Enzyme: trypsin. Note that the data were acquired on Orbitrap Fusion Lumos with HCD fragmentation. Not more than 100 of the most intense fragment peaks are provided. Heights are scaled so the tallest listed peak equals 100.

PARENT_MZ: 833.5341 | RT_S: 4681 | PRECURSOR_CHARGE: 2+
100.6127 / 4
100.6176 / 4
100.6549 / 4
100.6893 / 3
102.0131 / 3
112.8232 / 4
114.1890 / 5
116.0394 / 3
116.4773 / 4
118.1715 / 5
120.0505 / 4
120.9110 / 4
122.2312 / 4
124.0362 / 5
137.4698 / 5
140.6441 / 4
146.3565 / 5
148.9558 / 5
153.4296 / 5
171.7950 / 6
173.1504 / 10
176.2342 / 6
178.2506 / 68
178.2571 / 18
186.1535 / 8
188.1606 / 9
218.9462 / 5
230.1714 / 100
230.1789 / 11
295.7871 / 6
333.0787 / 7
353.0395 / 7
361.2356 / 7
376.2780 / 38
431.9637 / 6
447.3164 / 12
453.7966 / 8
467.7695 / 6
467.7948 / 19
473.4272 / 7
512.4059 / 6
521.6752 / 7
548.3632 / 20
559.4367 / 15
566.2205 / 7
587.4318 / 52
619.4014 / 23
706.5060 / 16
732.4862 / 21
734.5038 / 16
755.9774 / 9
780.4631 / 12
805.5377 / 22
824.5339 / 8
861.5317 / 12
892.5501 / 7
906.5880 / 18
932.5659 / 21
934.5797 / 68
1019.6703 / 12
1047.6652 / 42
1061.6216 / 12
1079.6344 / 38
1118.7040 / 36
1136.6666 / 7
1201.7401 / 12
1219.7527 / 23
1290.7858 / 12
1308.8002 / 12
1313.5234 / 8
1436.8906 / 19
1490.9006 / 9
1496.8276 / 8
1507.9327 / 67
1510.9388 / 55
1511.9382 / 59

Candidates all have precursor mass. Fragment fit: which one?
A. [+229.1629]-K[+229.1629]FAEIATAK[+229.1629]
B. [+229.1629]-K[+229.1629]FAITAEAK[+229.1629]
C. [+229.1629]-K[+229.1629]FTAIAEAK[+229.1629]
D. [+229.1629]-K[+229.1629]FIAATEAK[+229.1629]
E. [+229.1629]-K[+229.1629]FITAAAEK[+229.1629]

Candidate A: [+229.1629]-K[+229.1629]FAEIATAK[+229.1629].

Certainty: 99%
Ion assignments:
376.2780	y1
447.3164	y2
548.3632	y3
619.4014	y4
732.4862	y5
861.5317	y6
932.5659	y7
1079.6344	y8
587.4318	b1
734.5038	b2
805.5377	b3
934.5797	b4
467.7948	b4^2+
1047.6652	b5
1118.7040	b6
1219.7527	b7
1290.7858	b8
1061.6216	y8-H2O
1201.7401	b7-H2O
559.4367	a1
706.5060	a2
906.5880	a4
1019.6703	a5
824.5339	precursor-H2O^2+
230.1714	tag ion